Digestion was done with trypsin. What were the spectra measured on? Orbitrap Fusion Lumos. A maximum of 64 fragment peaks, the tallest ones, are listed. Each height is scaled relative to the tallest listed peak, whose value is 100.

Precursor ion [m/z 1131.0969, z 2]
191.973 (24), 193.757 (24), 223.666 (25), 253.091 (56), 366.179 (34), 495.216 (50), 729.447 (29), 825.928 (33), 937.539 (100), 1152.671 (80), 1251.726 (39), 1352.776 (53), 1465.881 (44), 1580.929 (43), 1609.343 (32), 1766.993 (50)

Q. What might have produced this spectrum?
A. DHLEWDLTVSKPLNVELPR
ID confidence: firm

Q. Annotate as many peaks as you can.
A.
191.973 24 ?
193.757 24 ?
223.666 25 ?
253.091 56 b(2)
366.179 34 b(3)
495.216 50 b(4)
729.447 29 ?
825.928 33 ?
937.539 100 y(8)
1152.671 80 y(10)
1251.726 39 y(11)
1352.776 53 y(12)
1465.881 44 y(13)
1580.929 43 y(14)
1609.343 32 ?
1766.993 50 y(15)

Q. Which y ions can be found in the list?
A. y8, y10, y11, y12, y13, y14 and y15.

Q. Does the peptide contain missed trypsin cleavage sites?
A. No, none.